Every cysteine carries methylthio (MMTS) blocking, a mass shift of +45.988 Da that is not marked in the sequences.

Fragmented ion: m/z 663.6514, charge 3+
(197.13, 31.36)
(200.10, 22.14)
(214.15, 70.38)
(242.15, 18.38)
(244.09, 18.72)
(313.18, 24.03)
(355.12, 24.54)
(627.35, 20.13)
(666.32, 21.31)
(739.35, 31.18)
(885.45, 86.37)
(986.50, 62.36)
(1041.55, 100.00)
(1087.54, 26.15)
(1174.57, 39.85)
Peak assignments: 627.35 -> y6 | 885.45 -> y9 +GSN | 986.50 -> y10 +T | 1087.54 -> y11 +T | 1174.57 -> y12 +S | 242.15 -> b2 +QL | 313.18 -> b3 +A | 666.32 -> b6-H2O | 214.15 -> a2 | 200.10 -> int. AQ | 244.09 -> int. QD
Proposed sequence: QLAQDQMSTTGSNSAGHKK
Conf.: 90%
Mods: none
Calculated monoisotopic mass: 1987.9382 Da
Share of listed intensity explained: 69%
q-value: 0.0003
Protein match: Clustered mitochondria protein 1 (CLU1, Q03690)
Position in protein: 1211-1229
Precursor neutral mass: 1987.932 Da
Order taken from the database: Q1-L2, Q4-M7, G11-N13, S14-K19

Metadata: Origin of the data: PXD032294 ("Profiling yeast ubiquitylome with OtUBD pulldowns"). The sample derives from Saccharomyces cerevisiae. Sample details: material: whole cell lysate, affinity pulldown eluate; medium: YPD; time: mid-exponential phase. The peptides come from proteins digested with trypsin. The experiment used Q Exactive as its mass spectrometer.